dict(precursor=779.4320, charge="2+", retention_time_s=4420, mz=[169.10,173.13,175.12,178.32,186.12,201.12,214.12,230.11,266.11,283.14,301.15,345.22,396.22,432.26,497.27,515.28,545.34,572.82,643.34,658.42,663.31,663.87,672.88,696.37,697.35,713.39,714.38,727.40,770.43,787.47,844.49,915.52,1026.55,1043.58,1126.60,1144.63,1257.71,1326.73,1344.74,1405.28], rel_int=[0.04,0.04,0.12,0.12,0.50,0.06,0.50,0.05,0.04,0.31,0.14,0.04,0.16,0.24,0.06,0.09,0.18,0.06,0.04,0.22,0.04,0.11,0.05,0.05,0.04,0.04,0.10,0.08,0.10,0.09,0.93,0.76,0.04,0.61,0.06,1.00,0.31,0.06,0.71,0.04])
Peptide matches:
  NVSLTQAGEIISAVR (0.99)
Modified residues: none; Formula: C66H116N20O23; Calculated mass: 1556.8522 Da; Mass error: -1.8 ppm; Bonds covered: 12 of 14; Observed mass: 1556.849 Da
Marked peaks: 175.12 is y1, 345.22 is y3, 432.26 is y4, 545.34 is y5, 658.42 is y6, 787.47 is y7, 844.49 is y8, 915.52 is y9, 1043.58 is y10, 1144.63 is y11, 572.82 is y11++, 1257.71 is y12, 1344.74 is y13, 672.88 is y13++, 214.12 is b2, 301.15 is b3, 515.28 is b5, 643.34 is b6, 714.38 is b7, 1126.60 is b11, 1026.55 is y10-NH3, 1326.73 is y13-H2O, 663.87 is y13-H2O++, 283.14 is b3-H2O, 396.22 is b4-H2O, 497.27 is b5-H2O, 696.37 is b7-H2O, 697.35 is b7-NH3, 186.12 is a2, 770.43 is prec-H2O++, 173.13 is int(SL-CO), 201.12 is int(SL), 230.11 is int(TQ)

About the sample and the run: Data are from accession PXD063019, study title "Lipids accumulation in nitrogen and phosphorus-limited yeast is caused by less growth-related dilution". The study's record names Yarrowia lipolytica and Rhodotorula toruloides. Sample details: strain: IFO0880; material: cells; method: label-free data-dependent acquisition, Orbitrap Fusion Lumos. The digest was prepared with trypsin. Precursor fragmentation: HCD.